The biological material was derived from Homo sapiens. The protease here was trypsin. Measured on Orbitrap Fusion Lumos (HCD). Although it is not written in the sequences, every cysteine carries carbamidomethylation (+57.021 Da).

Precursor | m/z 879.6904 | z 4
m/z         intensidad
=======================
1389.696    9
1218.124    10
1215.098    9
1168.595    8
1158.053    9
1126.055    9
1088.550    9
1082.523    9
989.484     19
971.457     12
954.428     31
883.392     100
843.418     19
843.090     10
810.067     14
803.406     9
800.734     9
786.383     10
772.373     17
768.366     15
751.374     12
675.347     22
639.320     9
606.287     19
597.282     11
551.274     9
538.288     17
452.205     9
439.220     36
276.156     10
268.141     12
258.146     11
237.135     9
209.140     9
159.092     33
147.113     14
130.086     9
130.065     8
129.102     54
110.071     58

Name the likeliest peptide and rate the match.
[Gln->pyro-Glu]-QRLGGGSEDAKEIM[Oxidation]QHRFFAGIVWQHVYEK [99%]

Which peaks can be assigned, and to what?
110.07 [H immonium], 129.10 [y1-H2O], 130.09 [y1-NH3], 147.11 [y1], 159.09 [W immonium], 209.14 [internal HV-CO], 237.14 [internal HV], 258.15 [y2-H2O], 268.14 [b2], 276.16 [y2], 439.22 [y3], 452.21 [internal WQH], 538.29 [y4], 551.27 [internal VWQH], 597.28 [b12-H2O++], 606.29 [b12++], 639.32 [b7], 675.35 [y5], 768.37 [b8], 772.37 [b21+++], 786.38 [y6-NH3], 803.41 [y6], 810.07 [b22+++], 843.09 [b23+++], 843.42 [b23+++ isotope], 883.39 [b9], 954.43 [b10], 989.48 [y7], 1082.52 [b11], 1088.55 [y8], 1158.05 [b21++]

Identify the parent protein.
RAC-alpha serine/threonine-protein kinase (AKT1, P31749), residues 390 to 419.

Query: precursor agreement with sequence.
Calculated m/z: 879.6874; error: +3.4 ppm.

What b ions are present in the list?
b2, b7, b8, b9, b10, b11, b12, b21, b22 and b23.